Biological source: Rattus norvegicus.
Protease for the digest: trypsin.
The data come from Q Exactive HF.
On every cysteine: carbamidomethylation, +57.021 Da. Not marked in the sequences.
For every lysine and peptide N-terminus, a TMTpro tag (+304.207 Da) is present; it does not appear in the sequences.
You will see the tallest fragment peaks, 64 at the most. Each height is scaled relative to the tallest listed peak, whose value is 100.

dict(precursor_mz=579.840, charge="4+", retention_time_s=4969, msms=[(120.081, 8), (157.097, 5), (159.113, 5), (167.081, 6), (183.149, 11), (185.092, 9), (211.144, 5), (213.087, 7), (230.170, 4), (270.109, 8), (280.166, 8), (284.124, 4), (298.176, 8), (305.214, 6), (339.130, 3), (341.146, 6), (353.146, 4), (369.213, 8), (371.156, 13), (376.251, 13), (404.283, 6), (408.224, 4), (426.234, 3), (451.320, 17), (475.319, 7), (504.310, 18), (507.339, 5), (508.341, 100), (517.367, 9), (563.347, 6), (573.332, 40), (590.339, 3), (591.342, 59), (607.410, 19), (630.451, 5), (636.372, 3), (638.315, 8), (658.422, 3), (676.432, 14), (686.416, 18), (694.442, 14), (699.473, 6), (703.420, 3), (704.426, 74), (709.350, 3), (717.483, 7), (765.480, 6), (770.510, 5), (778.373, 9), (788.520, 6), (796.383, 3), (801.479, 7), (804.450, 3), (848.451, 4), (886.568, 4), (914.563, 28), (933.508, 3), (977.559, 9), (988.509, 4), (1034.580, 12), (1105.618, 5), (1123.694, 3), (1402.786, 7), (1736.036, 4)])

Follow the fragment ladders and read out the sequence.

Precursor: m/z 579.840; charge: 4+; neutral mass: 2315.331 Da.

Reading the y ions from the C-terminus, with water plus a proton (19.018) as the start:
y1 451.320: +432.302 = K(+304.21)
y2 508.341: +57.021 = G
y3 607.410: +99.069 = V
y4 694.442: +87.032 = S
y5 765.480: +71.038 = A
y7 977.559: +212.079 = a gap that fits D + P (order open)
y8 1034.580: +57.021 = G
y9 1105.618: +71.038 = A
y ion 1402.786: +297.168 = a gap that this step does not resolve
Beyond the last y ion, up to the whole peptide (MH+): 913.55 = a gap that this step does not resolve

b series, N-terminal end first, starting from the mass of a proton (1.007):
b1 376.251: +375.244 = A with the terminal +304.21
b2 504.310: +128.059 = Q
b3 591.342: +87.032 = S
b4 704.426: +113.084 = L/I
b5 801.479: +97.053 = P
b6 914.563: +113.084 = L/I

Putting the steps together: AQSLPL[297.168]AG[212.079]ASVGK. This is not a full sequence. L stands for leucine or isoleucine, which have the same mass.

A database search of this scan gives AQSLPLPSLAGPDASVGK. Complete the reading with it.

Gap 297.168 -> PSL (297.169)
Gap 212.079 -> PD (212.080)
Peptide mass: 2315.335 Da (calculated).

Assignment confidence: near certain
Peak annotations: 157.097 (internal VG) | 167.081 (internal PS-H2O) | 183.149 (internal LP-CO) | 185.092 (internal PS) | 211.144 (internal LP) | 213.087 (internal PD) | 270.109 (internal GPD) | 280.166 (internal SLP-H2O) | 284.124 (internal PDA) | 298.176 (internal SLP) | 305.214 (tag ion) | 341.146 (internal AGPD) | 369.213 (internal PSLA) | 371.156 (internal PDAS) | 376.251 (b1) | 426.234 (internal QSLP) | 451.320 (y1) | 504.310 (b2) | 508.341 (y2) | 563.347 (a3) | 573.332 (b3-H2O) | 591.342 (b3) | 607.410 (y3) | 676.432 (y4-H2O) | 686.416 (b4-H2O) | 694.442 (y4) | 704.426 (b4) | 765.480 (y5) | 801.479 (b5) | 886.568 (a6) | 914.563 (b6) | 977.559 (y7) | 1034.580 (y8) | 1105.618 (y9) | 1402.786 (y12)